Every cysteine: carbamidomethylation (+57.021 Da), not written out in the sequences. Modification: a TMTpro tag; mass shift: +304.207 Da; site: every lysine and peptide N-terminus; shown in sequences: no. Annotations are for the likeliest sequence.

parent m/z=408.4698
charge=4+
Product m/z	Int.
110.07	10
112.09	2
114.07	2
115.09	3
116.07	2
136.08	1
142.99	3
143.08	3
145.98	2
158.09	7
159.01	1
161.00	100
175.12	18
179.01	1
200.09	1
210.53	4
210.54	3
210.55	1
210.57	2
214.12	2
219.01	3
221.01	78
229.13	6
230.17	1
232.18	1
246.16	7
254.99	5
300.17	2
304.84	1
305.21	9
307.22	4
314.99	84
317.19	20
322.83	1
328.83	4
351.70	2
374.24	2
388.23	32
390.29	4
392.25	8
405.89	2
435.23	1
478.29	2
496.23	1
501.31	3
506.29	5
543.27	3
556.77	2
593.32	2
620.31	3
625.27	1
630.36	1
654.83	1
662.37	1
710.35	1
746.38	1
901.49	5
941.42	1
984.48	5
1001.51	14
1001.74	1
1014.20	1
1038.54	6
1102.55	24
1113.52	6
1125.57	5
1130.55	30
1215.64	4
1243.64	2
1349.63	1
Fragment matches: {"110.07": "immonium H", "112.09": "immonium R-17", "158.09": "y1-17", "175.12": "y1", "214.12": "internal AAA", "229.13": "y2-17", "246.16": "y2", "300.17": "y3-17", "305.21": "tag ion", "317.19": "y3", "388.23": "y4", "392.25": "b1", "435.23": "b5-17(2+)", "478.29": "a2", "496.23": "internal SHRD", "501.31": "y5", "506.29": "b2", "556.77": "b7-18(2+)", "593.32": "b3", "620.31": "y11(2+)", "630.36": "y6", "901.49": "y8", "984.48": "b6-17", "1001.51": "b6", "1038.54": "y9", "1102.55": "a7", "1113.52": "b7-17", "1125.57": "y10", "1130.55": "b7", "1215.64": "a8", "1243.64": "b8"}
Putative peptide: SNSHRDEIAAAR
Certainty: 99%
Alternatives: none close
Calculated mass: 1629.8508 Da
Backbone bonds with an ion: 10 of 11
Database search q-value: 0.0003
From protein: Catenin alpha-3-like (LOC103049537, A0A9F2WLE7)
Residues: 35-46
Taxon: Python bivittatus

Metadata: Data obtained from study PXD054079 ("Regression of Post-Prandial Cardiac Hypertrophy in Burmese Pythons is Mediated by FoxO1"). The analysed material came from Python bivittatus. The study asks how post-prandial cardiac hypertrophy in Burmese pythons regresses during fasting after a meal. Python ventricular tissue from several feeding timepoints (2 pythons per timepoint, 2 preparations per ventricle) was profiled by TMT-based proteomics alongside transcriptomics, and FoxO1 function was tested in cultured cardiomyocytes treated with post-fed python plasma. Experimental condition: material: heart ventricle tissue; mixed: pooled feeding timepoints (TMT multiplex). Enzyme: trypsin. MS/MS acquired on Q Exactive HF-X. Peaks come from MaxQuant's processed lists, in which most multiply charged fragments are given as 1+.